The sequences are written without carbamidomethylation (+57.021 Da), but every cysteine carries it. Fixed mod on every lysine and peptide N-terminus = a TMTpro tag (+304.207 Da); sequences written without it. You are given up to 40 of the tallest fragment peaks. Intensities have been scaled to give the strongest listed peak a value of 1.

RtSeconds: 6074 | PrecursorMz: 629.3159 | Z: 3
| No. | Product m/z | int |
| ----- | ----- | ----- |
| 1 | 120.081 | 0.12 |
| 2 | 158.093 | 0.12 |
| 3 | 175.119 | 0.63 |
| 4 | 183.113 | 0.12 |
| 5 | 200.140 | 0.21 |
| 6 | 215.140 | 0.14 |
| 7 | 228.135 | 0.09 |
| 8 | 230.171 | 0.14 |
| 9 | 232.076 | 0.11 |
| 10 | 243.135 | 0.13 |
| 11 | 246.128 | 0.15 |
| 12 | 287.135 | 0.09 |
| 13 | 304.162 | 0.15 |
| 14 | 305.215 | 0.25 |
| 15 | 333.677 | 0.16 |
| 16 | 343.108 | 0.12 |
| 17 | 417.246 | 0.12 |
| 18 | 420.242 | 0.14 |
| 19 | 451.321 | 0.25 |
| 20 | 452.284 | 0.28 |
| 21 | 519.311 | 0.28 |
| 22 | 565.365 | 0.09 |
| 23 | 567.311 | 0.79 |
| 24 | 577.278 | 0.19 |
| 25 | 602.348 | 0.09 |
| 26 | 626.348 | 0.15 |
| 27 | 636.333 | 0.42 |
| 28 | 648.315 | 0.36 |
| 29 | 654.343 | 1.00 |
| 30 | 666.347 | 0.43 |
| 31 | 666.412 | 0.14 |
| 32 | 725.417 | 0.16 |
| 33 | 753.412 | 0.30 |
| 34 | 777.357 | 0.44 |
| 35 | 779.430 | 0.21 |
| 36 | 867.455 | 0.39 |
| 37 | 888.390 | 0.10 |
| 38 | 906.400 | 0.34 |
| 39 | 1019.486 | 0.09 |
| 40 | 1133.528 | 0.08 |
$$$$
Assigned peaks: 175.12: y1, 304.16: y2, 417.25: y3, 577.28: y4, 648.32: y5, 777.36: y6, 906.40: y7, 1019.49: y8, 1133.53: y9, 452.28: b1, 567.31: b2, 654.34: b3, 753.41: b4, 867.46: b5, 158.09: y1-NH3, 287.14: y2-NH3, 888.39: y7-H2O, 636.33: b3-H2O, 626.35: a3, 725.42: a4, 200.14: NL-CO internal, 215.14: LE-CO internal, 228.14: NL internal, 232.08: AC internal, 243.14: LE internal, 120.08: imm(F), 305.22: whole tag
Rank 1: FDSVNLEEACLER
Assignment confidence: very high, 99%
Modifications: only the fixed ones; Formula: C74[13C]7H129N19[15N]2O28S; Monoisotopic mass: 1884.9212 Da; Precursor mass error: +2.5 ppm; Explained intensity: 76%; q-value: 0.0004; Measured neutral mass: 1884.926 Da; Order not shown by the fragments: none

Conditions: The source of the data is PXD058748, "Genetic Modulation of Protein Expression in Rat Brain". In terms of species, the sample is from Rattus norvegicus. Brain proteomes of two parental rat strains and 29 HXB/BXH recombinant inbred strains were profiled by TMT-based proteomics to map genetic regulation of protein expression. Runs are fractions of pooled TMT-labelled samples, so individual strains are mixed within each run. Proteolytic enzyme: trypsin. Measured on Orbitrap Fusion (HCD).